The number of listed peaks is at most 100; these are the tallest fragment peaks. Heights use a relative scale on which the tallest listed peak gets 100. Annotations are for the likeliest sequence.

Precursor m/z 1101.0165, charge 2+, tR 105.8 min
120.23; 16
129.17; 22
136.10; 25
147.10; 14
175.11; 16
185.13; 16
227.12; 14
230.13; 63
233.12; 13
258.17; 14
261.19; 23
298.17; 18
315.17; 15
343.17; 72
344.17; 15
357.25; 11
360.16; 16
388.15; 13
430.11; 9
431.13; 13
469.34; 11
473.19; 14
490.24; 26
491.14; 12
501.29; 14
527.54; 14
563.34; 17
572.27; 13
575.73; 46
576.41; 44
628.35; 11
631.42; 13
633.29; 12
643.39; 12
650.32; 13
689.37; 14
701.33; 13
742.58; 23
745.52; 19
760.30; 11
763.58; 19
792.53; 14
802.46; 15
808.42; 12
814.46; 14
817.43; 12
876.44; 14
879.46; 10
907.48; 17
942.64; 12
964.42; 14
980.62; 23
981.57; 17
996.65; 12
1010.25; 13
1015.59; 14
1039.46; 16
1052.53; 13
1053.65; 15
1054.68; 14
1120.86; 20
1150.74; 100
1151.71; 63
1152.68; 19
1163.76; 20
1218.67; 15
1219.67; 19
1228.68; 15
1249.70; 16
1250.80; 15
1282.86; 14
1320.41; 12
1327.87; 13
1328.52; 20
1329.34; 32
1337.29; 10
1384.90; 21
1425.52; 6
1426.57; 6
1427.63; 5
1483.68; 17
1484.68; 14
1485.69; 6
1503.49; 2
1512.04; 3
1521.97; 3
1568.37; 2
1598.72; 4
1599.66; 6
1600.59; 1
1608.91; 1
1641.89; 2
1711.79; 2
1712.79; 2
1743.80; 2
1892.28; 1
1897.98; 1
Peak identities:
y1 +K: 147.10
y2 +N: 261.19
y5 +QEL: 631.42
y6 +E: 760.30
y7 +F: 907.48
y12: 1483.68
y12++: 742.58
y13 +D: 1598.72
y14 +I: 1711.79
b2 +DN: 230.13
b3 +I: 343.17
b4 +F: 490.24
y1-H2O: 129.17
y3-NH3: 357.25
b4-NH3: 473.19
b6-NH3: 701.33
a3: 315.17
immonium F: 120.23
immonium Y: 136.10
y12 13C: 1484.68
y14 13C: 1712.79
Suggested sequence: DNIFIDPGYQMFEQELNK
Confidence in the match: 0.99
Close rivals: -
Modifications: none
Calculated monoisotopic mass: 2200.0147 Da
Mass error: +1.7 ppm
Matched intensity: 27%
Bonds covered: 10 of 17
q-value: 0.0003
From protein: Zinc finger MYM-type protein 2 (Zmym2, Q9CU65)
Protein positions: 1159-1176
Neutral mass: 2200.018 Da

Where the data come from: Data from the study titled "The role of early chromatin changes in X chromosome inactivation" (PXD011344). Sample source (organism): Mus musculus. Experimental condition: strain: TX1072 female embryonic stem cell line or derived clone; material: embryonic stem cell nuclear extract; extract: anti-FLAG immunoprecipitation, on-bead digest. Enzymatic digestion was performed using trypsin. MS/MS on Orbitrap Fusion, fragmentation by HCD. The fragment scans are low resolution (about ±0.5 m/z).